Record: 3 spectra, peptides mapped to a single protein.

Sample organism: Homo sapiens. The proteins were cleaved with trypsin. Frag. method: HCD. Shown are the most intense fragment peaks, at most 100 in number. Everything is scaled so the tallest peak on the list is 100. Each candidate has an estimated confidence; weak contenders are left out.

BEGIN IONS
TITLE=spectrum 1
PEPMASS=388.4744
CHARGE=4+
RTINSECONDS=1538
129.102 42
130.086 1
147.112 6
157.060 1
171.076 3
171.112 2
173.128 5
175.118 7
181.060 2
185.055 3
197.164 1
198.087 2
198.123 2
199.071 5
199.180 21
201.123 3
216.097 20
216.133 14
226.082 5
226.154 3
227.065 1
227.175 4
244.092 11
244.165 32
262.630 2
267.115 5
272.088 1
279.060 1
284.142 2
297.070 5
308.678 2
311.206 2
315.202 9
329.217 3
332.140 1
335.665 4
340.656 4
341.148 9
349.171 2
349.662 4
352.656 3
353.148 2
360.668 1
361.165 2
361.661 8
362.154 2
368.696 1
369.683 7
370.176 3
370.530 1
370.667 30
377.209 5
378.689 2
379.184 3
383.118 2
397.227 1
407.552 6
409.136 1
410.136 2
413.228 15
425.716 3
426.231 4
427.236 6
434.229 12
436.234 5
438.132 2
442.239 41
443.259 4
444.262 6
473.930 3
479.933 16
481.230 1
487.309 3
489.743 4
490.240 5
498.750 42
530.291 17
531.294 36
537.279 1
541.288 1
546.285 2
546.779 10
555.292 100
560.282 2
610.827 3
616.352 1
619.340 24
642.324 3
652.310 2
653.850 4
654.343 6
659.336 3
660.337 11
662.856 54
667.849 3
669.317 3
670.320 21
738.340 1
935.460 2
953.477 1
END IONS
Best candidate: IISKIENHEGVRR, very high, 99%
Matched peaks:
175.12 y1
487.31 y4
616.35 y5
308.68 y5²⁺
377.21 y6²⁺
434.23 y7²⁺
498.75 y8²⁺
555.29 y9²⁺
370.53 y9³⁺
619.34 y10²⁺
413.23 y10³⁺
662.86 y11²⁺
442.24 y11³⁺
479.93 y12³⁺
227.18 b2
610.83 b11²⁺
368.70 y6-NH3²⁺
425.72 y7-NH3²⁺
489.74 y8-H2O²⁺
490.24 y8-NH3²⁺
546.29 y9-H2O²⁺
546.78 y9-NH3²⁺
653.85 y11-H2O²⁺
654.34 y11-NH3²⁺
199.18 a2
173.13 int. IS-CO
198.12 int. SK-H2O
201.12 int. IS
216.10 int. EN-CO
216.13 int. SK
226.08 int. EN-H2O
244.09 int. EN
311.21 int. ISK-H2O
329.22 int. ISK

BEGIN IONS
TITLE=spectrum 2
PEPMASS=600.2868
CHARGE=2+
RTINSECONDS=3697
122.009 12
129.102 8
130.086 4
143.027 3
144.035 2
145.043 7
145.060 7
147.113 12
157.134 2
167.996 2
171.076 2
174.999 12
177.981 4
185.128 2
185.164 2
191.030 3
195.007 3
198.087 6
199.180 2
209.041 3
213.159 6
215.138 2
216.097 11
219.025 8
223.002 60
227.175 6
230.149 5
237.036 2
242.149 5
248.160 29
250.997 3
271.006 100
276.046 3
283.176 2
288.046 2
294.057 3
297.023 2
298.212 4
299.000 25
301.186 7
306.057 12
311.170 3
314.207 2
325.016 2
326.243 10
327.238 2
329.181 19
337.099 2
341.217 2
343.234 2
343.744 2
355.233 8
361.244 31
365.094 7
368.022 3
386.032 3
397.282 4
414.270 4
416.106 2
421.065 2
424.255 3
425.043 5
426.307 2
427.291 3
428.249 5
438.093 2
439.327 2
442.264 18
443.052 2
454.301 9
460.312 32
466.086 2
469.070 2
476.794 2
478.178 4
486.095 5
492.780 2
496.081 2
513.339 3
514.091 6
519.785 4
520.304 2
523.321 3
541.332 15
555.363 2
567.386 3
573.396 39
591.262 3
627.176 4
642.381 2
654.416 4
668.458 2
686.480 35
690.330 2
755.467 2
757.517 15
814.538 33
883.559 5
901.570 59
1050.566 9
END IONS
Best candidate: C[+45.9877]C[+45.9877]SGAIIVLTK, very high, 99%
Matched peaks:
147.11 y1
248.16 y2
361.24 y3
460.31 y4
573.40 y5
686.48 y6
343.74 y6²⁺
757.52 y7
814.54 y8
901.57 y9
1050.57 y10
299.00 b2
386.03 b3
443.05 b4
514.09 b5
627.18 b6
129.10 y1-H2O
130.09 y1-NH3
230.15 y2-H2O
343.23 y3-H2O
883.56 y9-H2O
368.02 b3-H2O
425.04 b4-H2O
496.08 b5-H2O
122.01 a1
271.01 a2
486.10 a5
145.06 int. SG
157.13 int. AI-CO
185.13 int. AI
185.16 int. IV-CO
198.09 int. SGA-H2O
199.18 int. II-CO
209.04 int. C[+45.9877]S-CO
213.16 int. IV
215.14 int. LT
216.10 int. SGA
219.03 int. C[+45.9877]S-H2O
227.18 int. II
237.04 int. C[+45.9877]S
242.15 int. GAI
276.05 int. C[+45.9877]SG-H2O
294.06 int. C[+45.9877]SG
298.21 int. AII
314.21 int. VLT
326.24 int. IIV
329.18 int. SGAI
355.23 int. GAII
365.09 int. C[+45.9877]SGA
397.28 int. AIIV
427.29 int. IVLT
439.33 int. IIVL

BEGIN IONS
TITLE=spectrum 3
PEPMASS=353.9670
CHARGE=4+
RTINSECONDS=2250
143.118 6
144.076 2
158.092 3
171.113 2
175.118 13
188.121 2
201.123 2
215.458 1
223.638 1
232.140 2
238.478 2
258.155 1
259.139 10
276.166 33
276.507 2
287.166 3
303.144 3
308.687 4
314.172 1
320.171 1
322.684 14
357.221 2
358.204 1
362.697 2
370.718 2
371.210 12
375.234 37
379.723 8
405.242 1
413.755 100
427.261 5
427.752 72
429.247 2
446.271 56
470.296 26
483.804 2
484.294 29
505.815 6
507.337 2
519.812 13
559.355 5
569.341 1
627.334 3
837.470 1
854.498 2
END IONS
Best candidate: YRPRAPIIAVTR, very high, 99%
Matched peaks:
175.12 y1
276.17 y2
375.23 y3
188.12 y3²⁺
446.27 y4
223.64 y4²⁺
559.36 y5
320.17 b2
287.17 b4²⁺
322.68 b5²⁺
215.46 b5³⁺
371.21 b6²⁺
854.50 b7
427.75 b7²⁺
484.29 b8²⁺
519.81 b9²⁺
569.34 b10²⁺
158.09 y1-NH3
258.16 y2-H2O
259.14 y2-NH3
357.22 y3-H2O
358.20 y3-NH3
429.25 y4-NH3
303.14 b2-NH3
627.33 b5-NH3
314.17 b5-NH3²⁺
362.70 b6-NH3²⁺
837.47 b7-NH3
143.12 int. AV-CO
171.11 int. AV
201.12 int. VT

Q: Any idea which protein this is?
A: Pyruvate kinase PKM (PKM, P14618).

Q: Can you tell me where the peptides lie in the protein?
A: IISKIENHEGVRR (267-279), CCSGAIIVLTK (423-433), YRPRAPIIAVTR (444-455).

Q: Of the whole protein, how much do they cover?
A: Sequence coverage is 7% (36 of 531 residues).